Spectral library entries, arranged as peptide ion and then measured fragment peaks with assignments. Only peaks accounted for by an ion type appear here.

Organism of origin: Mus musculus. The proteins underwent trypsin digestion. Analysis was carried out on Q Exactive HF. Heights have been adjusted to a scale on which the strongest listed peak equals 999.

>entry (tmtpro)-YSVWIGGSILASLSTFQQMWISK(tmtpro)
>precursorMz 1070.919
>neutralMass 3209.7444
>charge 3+
m/z, Int., Annotation
120.081, 278, Imm-F
136.076, 66, Imm-Y
159.092, 250, Imm-W
171.113, 39, int IG
227.175, 48, int IL
257.124, 132, int QQ
276.134, 69, int FQ
305.214, 77, intact tag
315.166, 65, int IGGS
451.320, 886, y1
468.278, 58, b1
538.352, 999, y2
555.310, 156, b2
626.381, 73, a3
651.437, 396, y3
654.378, 498, b3
837.516, 306, y4
840.457, 725, b4
953.541, 468, b5
968.555, 152, y5
1010.560, 185, b6
1067.585, 142, b7
1096.611, 45, y6
1136.605, 390, b8-H2O
1154.612, 240, b8
1267.694, 156, b9
1380.775, 77, b10
//
Reliability: 99%

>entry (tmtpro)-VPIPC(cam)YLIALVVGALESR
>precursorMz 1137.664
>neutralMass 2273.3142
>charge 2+
m/z, Int., Annotation
136.076, 55, Imm-Y
158.093, 23, y1-NH3
175.119, 67, y1
183.149, 48, int PI-CO
211.144, 21, int PI
228.134, 19, int VGA
230.096, 33, int PC(cam)-CO
258.091, 99, int PC(cam)
262.151, 98, y2
305.214, 342, intact tag
376.288, 568, a1
404.283, 999, b1
421.154, 107, int PC(cam)Y
501.336, 69, b2
504.278, 18, y4
534.238, 139, int IPC(cam)Y
586.425, 96, a3
614.420, 162, b3
631.291, 19, int PIPC(cam)Y
632.337, 51, y6
647.322, 72, int PC(cam)YLI
718.360, 78, int PC(cam)YLIA
731.405, 53, y7
744.375, 37, int PIPC(cam)YL
830.473, 50, y8
943.559, 57, y9
1014.594, 104, y10
1127.680, 73, y11
1240.763, 49, y12
1403.827, 42, y13
1563.854, 18, y14
1660.911, 358, y15
1854.029, 17, y17-NH3
1871.048, 447, y17
//
Reliability: 99%

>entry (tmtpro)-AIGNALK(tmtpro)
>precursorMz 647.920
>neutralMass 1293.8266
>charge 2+
m/z, Int., Annotation
305.214, 492, intact tag
348.256, 355, a1
356.192, 54, int IGNA
376.251, 999, b1
451.320, 606, y1
461.340, 147, a2
489.335, 383, b2
546.357, 73, b3
564.405, 303, y2
635.440, 71, y3
639.406, 42, parent-NH3 2+
660.399, 366, b4
703.442, 148, a5
731.438, 433, b5
749.484, 49, y4
806.506, 426, y5
844.523, 230, b6
919.588, 201, y6
//
Reliability: 99%

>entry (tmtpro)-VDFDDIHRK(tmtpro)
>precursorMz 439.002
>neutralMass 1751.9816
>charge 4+
m/z, Int., Annotation
120.081, 999, Imm-F
235.108, 134, int DF-CO
263.102, 22, int DF
294.167, 41, int HR
304.213, 51, y2 2+
305.214, 455, intact tag
364.230, 40, y3-NH3 2+
372.743, 186, y3 2+
376.287, 197, a1
404.282, 413, b1
429.285, 135, y4 2+
451.320, 113, y1
486.799, 125, y5 2+
519.310, 626, b2
535.306, 16, y6-H2O 2+
544.312, 206, y6 2+
617.846, 56, y7 2+
638.383, 22, a3
666.378, 59, b3
675.360, 39, y8 2+
781.404, 21, b4
//
Reliability: 99%

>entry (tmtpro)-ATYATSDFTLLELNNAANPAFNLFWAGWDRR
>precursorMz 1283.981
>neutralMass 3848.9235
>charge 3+
m/z, Int., Annotation
120.081, 166, Imm-F
175.119, 684, y1
243.134, 54, int LE
305.214, 152, intact tag
313.209, 270, y2-H2O
314.193, 199, y2-NH3
331.220, 999, y2
348.256, 200, a1
376.251, 465, b1
430.208, 77, int NPAF
477.299, 282, b2
543.293, 70, int PAFNL
612.367, 98, a3
622.352, 63, b3-H2O
640.362, 261, b3
672.320, 123, y5-NH3
711.400, 398, b4
743.358, 150, y6-NH3
760.386, 57, y6
812.448, 186, b5
818.413, 171, y13 2+
899.479, 100, b6
929.437, 148, y7-NH3
946.468, 83, y7
1014.506, 451, b7
1076.506, 120, y8-NH3
1117.056, 160, y19 2+
1161.575, 156, b8
1189.591, 68, y9-NH3
1244.612, 159, b9-H2O
1262.623, 206, b9
1278.309, 95, parent-NH3 3+
1303.632, 98, y10-NH3
1357.695, 81, b10-H2O
1375.707, 118, b10
1418.719, 505, y24 2+
1450.703, 81, y11-NH3
1488.791, 103, b11
1570.273, 57, y27 2+
1605.791, 63, y28 2+
1617.826, 122, b12
1618.793, 291, y13-NH3
1635.817, 62, y13
1687.324, 55, y29 2+
1732.836, 92, y14-NH3
1737.846, 79, y30 2+
1803.877, 82, y15-NH3
1838.401, 67, b30 2+
1838.903, 211, b30 2+ isotope
2102.995, 61, y18-NH3
//
Reliability: 99%

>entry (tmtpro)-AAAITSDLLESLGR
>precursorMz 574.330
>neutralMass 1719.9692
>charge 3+
m/z, Int., Annotation
158.092, 81, y1-NH3
175.119, 183, y1
201.123, 56, int SL
215.114, 90, y2-NH3
215.139, 57, int IT
232.140, 98, y2
243.134, 52, int LE
286.103, 98, int TSD-H2O
304.114, 74, int TSD
305.214, 101, intact tag
316.150, 37, int SDL
328.198, 37, y3-NH3
345.224, 55, y3
376.251, 157, b1
432.256, 312, y4
447.288, 372, b2
490.330, 57, a3
518.326, 999, b3
543.289, 88, y5-H2O
561.299, 398, y5
603.415, 45, a4
631.410, 489, b4
674.383, 398, y6
714.448, 34, b5-H2O
787.468, 195, y7
902.494, 100, y8
934.516, 229, b7
989.526, 132, y9
1090.574, 91, y10
//
Reliability: 99%